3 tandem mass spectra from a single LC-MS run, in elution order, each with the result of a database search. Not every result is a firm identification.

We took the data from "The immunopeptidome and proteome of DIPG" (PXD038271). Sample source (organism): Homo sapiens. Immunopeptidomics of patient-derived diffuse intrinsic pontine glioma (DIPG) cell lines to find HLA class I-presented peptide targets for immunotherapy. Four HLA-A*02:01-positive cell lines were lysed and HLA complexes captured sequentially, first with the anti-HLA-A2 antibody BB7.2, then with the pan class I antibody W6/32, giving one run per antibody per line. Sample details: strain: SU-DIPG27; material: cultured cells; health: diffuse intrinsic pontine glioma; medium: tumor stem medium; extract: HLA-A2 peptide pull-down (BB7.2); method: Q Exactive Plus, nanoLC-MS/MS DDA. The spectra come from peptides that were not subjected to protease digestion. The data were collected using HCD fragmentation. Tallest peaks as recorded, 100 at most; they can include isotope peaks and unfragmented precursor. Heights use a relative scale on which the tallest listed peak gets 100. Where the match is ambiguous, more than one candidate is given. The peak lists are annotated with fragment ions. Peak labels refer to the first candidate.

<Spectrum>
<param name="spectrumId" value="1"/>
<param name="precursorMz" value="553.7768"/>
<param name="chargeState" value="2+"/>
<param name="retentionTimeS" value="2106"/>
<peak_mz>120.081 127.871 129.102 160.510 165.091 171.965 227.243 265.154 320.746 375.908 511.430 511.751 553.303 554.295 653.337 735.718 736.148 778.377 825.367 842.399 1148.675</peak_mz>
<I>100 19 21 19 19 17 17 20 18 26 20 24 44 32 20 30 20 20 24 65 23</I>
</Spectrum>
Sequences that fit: not identified
Precursor neutral mass: 1105.539 Da

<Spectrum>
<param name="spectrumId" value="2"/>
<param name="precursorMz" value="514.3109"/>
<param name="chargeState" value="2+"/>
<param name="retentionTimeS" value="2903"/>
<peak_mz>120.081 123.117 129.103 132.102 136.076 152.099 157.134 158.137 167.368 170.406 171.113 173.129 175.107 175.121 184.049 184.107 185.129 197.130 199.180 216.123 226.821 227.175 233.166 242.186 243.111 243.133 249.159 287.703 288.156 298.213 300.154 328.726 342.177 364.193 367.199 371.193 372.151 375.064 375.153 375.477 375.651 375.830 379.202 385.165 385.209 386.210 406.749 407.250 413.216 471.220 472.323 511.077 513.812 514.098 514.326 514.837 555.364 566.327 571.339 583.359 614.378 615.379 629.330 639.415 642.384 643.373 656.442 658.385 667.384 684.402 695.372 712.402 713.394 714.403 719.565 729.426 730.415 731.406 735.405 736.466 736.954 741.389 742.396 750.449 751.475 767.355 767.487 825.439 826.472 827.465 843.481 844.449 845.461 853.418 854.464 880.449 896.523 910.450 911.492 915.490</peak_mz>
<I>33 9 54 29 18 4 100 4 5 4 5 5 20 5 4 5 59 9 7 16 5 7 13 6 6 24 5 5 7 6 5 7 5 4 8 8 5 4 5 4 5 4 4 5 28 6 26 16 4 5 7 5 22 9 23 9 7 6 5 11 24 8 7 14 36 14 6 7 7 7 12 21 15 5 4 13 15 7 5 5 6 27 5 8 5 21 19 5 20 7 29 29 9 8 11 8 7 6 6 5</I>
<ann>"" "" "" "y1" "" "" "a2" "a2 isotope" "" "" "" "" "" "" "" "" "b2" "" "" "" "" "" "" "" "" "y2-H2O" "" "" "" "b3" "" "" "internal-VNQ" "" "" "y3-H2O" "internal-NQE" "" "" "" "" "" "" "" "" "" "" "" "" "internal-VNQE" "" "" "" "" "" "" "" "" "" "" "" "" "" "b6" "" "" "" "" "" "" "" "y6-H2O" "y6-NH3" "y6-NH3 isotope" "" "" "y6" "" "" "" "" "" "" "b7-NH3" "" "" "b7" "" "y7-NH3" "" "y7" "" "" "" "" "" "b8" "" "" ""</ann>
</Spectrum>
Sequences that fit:
1. ALLKVNQEL (prob. 75%)
2. other (prob. 25%)
Precursor neutral mass: 1026.607 Da

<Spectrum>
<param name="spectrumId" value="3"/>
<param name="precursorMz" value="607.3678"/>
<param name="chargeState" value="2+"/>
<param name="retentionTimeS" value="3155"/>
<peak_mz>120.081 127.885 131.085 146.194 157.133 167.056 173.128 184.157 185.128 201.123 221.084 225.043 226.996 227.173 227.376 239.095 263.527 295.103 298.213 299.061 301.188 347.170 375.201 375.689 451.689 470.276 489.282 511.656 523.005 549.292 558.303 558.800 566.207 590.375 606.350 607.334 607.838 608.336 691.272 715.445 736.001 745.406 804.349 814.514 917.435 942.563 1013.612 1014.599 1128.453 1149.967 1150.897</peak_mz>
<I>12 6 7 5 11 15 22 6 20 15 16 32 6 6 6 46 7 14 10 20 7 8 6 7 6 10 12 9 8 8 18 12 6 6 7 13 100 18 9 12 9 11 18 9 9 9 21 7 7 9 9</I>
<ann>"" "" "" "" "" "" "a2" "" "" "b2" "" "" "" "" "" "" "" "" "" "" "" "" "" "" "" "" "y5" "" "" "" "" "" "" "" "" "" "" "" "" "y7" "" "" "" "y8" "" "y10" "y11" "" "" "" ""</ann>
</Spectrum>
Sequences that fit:
1. TVAGAVILGGVTR (prob. 80%)
2. other (prob. 20%)
Precursor neutral mass: 1212.721 Da